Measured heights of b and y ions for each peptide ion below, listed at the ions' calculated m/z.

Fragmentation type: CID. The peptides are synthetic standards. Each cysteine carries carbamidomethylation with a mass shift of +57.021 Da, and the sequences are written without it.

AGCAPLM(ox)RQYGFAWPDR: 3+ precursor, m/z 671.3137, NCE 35
289.0965 6 b3
360.1336 6 b4
387.1987 8 y3
457.1864 1 b5
501.2364 6 b9++
506.2378 1 y8++
570.2704 2 b6
573.2780 16 y4
582.7681 19 b10++
611.2788 6 b11++
644.3151 16 y5
648.3176 10 y10++
684.8130 8 b12++
717.3058 3 b7
720.3315 15 b13++
721.8353 8 y11++
778.3774 3 y12++
791.3835 8 y6
813.3712 12 b14++
826.9037 100 y13++
848.4050 17 y7
861.8976 2 b15++
862.4223 36 y14++
919.4111 4 b16++
942.4376 7 y15++
970.9484 2 y16++
1001.4655 2 b9
1011.4683 5 y8

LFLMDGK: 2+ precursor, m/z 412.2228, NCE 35
204.1343 5 y2
261.1598 43 b2
319.1612 3 y3
355.6807 2 y6++
374.2438 6 b3
450.2017 13 y4
505.2843 1 b4
563.2858 100 y5
620.3112 5 b5
710.3542 8 y6

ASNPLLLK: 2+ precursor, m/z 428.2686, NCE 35
147.1128 5 y1
159.0764 26 b2
260.1969 9 y2
273.1194 9 b3
292.2125 2 y5++
349.2340 44 y6++
370.1721 2 b4
373.2809 11 y3
392.7500 11 y7++
483.2562 5 b5
486.3650 3 y4
583.4178 96 y5
596.3402 6 b6
697.4607 100 y6
709.4243 8 b7
784.4927 8 y7

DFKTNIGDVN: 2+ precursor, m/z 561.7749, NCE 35
232.1292 6 y2
263.1026 20 b2
347.1561 4 y3
391.1976 17 b3
404.1776 27 y4
430.7273 1 y8++
446.2140 25 b8++
492.2453 6 b4
495.7482 100 b9++
504.2614 4 y9++
517.2617 12 y5
606.2882 16 b5
631.3046 4 y6
719.3723 79 b6
732.3522 26 y7
776.3937 13 b7
860.4472 29 y8
891.4207 65 b8
990.4891 57 b9

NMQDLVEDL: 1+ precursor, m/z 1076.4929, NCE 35
374.1493 3 b3
489.1762 14 b4
588.3239 11 y5
602.2603 32 b5
701.3287 100 b6
703.3509 7 y6
830.3713 48 b7
831.4094 20 y7
945.3982 84 b8
962.4500 2 y8